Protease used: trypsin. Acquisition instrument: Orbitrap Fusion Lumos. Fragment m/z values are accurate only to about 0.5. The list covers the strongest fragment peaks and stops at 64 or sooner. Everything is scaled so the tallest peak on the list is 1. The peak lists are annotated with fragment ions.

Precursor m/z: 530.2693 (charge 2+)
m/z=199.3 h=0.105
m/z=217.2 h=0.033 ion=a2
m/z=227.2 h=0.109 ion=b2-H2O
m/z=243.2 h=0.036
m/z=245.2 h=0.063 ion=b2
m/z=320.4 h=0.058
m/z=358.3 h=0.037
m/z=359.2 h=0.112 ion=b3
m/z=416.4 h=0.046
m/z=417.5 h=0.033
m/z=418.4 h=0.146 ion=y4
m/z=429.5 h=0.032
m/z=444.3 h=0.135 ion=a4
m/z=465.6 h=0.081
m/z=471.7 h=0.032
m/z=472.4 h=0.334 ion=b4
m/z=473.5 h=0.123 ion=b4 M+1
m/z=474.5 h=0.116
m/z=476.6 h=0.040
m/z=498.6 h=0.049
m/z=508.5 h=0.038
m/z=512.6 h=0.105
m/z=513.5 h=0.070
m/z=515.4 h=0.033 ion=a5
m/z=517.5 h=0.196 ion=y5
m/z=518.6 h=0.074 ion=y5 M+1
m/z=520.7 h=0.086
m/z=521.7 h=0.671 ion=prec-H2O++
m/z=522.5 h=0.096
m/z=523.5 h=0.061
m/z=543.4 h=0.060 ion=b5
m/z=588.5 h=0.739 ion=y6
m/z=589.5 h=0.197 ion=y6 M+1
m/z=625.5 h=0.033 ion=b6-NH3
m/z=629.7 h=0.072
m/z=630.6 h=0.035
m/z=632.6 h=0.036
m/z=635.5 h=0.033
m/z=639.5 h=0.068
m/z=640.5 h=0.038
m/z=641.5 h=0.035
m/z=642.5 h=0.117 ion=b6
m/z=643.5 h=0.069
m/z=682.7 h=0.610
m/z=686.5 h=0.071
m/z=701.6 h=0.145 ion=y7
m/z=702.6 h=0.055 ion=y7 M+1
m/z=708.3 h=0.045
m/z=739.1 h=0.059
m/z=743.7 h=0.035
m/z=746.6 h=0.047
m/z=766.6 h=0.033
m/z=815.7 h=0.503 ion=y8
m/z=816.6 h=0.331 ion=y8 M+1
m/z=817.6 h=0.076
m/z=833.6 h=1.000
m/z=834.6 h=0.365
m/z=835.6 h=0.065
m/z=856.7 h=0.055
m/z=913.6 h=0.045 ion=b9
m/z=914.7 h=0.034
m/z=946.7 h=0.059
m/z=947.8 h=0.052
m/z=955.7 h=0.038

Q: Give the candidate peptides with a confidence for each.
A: DENIAVEAAK
How sure: 0.99

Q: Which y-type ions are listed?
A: y4, y5, y6, y7 and y8.